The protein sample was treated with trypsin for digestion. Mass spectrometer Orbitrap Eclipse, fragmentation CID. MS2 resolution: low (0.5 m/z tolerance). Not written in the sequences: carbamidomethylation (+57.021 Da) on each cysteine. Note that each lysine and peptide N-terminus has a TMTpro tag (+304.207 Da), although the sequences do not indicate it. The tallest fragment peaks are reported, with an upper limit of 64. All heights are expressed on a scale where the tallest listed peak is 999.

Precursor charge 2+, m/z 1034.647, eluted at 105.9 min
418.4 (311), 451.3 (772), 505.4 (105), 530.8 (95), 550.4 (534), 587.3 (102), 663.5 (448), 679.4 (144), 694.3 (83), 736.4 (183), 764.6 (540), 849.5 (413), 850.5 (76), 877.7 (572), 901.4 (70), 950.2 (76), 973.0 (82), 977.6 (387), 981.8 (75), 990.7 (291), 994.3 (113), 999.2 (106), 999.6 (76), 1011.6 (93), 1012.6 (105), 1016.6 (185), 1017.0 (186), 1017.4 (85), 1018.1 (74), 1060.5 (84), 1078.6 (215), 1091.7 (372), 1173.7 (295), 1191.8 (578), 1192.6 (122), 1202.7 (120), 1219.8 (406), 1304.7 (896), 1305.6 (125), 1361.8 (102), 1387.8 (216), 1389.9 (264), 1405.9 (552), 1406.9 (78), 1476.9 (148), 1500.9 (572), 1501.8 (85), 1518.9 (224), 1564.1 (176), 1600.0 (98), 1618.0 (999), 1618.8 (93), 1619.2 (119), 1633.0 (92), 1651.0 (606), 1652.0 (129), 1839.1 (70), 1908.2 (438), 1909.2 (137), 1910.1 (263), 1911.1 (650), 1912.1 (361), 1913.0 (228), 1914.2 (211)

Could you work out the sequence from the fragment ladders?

The precursor's neutral mass is 2067.279 Da, given m/z 1034.647 and charge 2+.

y ladder (C-terminus first), start = water + proton (19.018):
y1 451.3: +432.3 = K(+304.21)
y2 550.4: +99.1 = V
y3 663.5: +113.1 = L/I
y4 764.6: +101.1 = T
y5 877.7: +113.1 = L/I
y6 990.7: +113.0 = L/I
y7 1091.7: +101.0 = T
y8 1219.8: +128.1 = Q
y10 1389.9: +170.1 = a mass that would fit A + V, or G + L/I
y11 1476.9: +87.0 = S
y12 1564.1: +87.2 = S
y13 1651.0: +86.9 = S
Remainder from the last y ion to MH+: 417.3 = L/I with the terminal +304.21

In the b series, reading runs from the N-terminus and begins at a proton (1.007):
b1 418.4: +417.4 = L/I with the terminal +304.21
b2 505.4: +87.0 = S
b4 679.4: +174.0 = a gap consistent with S + S
b5 736.4: +57.0 = G
b6 849.5: +113.1 = L/I
b7 977.6: +128.1 = Q
b8 1078.6: +101.0 = T
b9 1191.8: +113.2 = L/I
b10 1304.7: +112.9 = L/I
b11 1405.9: +101.2 = T
b12 1518.9: +113.0 = L/I
b13 1618.0: +99.1 = V
From the end of the b ladder to the whole peptide (MH+, less water): 432.3 = K(+304.21)

The spectrum matches ISSSGIQTLLTLVK, whose calculated mass is 2067.280 Da. Telling L from I takes more than these masses.

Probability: 99%
Fragment annotation:
b1 418.4
y1 451.3
b2 505.4
y2 550.4
y3 663.5
b4 679.4
b5 736.4
y4 764.6
b6 849.5
b6 M+1 850.5
y5 877.7
b7 977.6
y6 990.7
b8 1078.6
y7 1091.7
b9-H2O 1173.7
b9 1191.8
b9 M+1 1192.6
y8-NH3 1202.7
y8 1219.8
b10 1304.7
b10 M+1 1305.6
b11-H2O 1387.8
y10 1389.9
b11 1405.9
b11 M+1 1406.9
y11 1476.9
b12-H2O 1500.9
b12-H2O M+1 1501.8
b12 1518.9
y12 1564.1
b13-H2O 1600.0
b13 1618.0
b13 M+1 1618.8
y13-H2O 1633.0
y13 1651.0
y13 M+1 1652.0